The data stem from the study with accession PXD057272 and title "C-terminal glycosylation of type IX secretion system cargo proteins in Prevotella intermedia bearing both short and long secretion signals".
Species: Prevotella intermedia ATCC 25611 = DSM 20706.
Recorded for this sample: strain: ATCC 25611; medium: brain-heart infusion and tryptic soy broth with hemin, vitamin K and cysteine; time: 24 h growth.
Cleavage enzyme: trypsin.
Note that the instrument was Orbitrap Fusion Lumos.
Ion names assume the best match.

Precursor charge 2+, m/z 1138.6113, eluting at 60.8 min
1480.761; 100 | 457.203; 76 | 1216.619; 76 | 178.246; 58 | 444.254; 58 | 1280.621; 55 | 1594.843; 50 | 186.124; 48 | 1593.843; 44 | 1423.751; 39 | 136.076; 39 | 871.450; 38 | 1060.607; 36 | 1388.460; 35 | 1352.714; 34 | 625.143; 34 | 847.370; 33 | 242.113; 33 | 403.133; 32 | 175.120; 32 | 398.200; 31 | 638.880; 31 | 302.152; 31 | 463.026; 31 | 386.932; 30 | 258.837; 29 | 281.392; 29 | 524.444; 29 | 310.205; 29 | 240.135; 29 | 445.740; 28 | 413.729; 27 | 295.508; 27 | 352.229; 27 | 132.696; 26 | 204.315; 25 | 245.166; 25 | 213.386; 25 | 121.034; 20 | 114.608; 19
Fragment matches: no assignments
Candidate sequences: no reliable match